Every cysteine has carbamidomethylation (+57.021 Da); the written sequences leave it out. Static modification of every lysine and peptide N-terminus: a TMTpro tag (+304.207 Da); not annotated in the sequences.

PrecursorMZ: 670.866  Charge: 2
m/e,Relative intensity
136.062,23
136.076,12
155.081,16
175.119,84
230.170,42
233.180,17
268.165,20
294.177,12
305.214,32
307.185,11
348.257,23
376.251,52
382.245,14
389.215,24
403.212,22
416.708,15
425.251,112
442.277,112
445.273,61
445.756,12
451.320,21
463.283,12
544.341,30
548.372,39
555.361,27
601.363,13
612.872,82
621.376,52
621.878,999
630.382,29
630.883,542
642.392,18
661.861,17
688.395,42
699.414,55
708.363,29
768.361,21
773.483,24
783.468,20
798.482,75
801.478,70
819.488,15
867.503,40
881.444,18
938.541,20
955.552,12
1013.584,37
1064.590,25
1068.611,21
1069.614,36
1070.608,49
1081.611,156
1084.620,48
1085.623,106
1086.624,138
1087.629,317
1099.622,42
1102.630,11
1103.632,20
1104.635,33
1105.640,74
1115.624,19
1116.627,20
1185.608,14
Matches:
- AS(+79.97)VGSLPGLR, almost certain
Molecular formula: C49[13C]7H99N14[15N]2O19P | Calculated mass: 1339.7186 Da | Intensity explained: 46% | Bond coverage: 7 of 9 | Observed mass: 1339.717 Da
Identified fragments: 621.878 (prec-H3PO4^2); 425.251 (y4-NH3); 442.277 (y4); 175.119 (y1); 798.482 (y8); 801.478 (b6-H3PO4); 445.273 (b2-H3PO4); 699.414 (y7); 376.251 (b1); 688.395 (b5-H3PO4); 867.503 (y9-H3PO4); 305.214 (whole tag); 544.341 (b3-H3PO4); 555.361 (y5); 348.257 (a1); 768.361 (b5-H2O); 268.165 (internal LPG); 881.444 (b6-H2O); 642.392 (y6); 661.861 (prec-H2O^2); 155.081 (internal PG); 601.363 (b4-H3PO4); 955.552 (b8-H3PO4)

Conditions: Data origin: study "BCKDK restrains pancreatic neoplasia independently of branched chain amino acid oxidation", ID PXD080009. Organism: Mus musculus. Pancreas ground under liquid nitrogen, lysed with SDC, S-trap tryptic digestion, TMTpro 16-plex labelling, Fe-NTA phosphopeptide enrichment, nanoLC Orbitrap Fusion Lumos with FAIMS, DDA hrMS2. The sample: material: pancreas tissue; extract: phosphopeptide enrichment (Fe-NTA). Proteolytic enzyme: trypsin. Setup: Orbitrap Fusion Lumos, HCD.